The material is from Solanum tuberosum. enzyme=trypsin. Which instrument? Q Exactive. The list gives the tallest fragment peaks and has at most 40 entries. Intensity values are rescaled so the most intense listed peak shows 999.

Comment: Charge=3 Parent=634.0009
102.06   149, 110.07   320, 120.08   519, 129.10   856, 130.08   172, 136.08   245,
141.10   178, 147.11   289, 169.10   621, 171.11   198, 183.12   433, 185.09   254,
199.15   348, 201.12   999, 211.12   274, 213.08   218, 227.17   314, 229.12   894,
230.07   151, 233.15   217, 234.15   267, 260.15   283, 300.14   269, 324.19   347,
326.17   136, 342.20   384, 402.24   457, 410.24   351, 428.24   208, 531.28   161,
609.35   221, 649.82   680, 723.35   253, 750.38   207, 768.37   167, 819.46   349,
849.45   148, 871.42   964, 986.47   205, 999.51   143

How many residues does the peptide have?
A total of 17 residues.

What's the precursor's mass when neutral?
Result 1898.981 Da; calc: (m/z − 1.00728) × 3.

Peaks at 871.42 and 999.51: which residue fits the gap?
Peak-to-peak difference 128.09; matches lysine (K), residue mass 128.09.

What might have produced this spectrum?
EVLLFPAMKPQDEPASK (prob. 99%)

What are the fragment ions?
102.06	a1
120.08	immonium F
129.10	y1-H2O
141.10	PA-CO internal
147.11	y1
169.10	PA internal
201.12	a2
229.12	b2
234.15	y2
300.14	PAM internal
324.19	b3-H2O
342.20	b3
402.24	y4
428.24	PAMK internal
531.28	y5
649.82	y12^2
723.35	y13^2
871.42	y8
999.51	y9

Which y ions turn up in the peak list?
y1, y2, y4, y5, y8, y9, y12 and y13.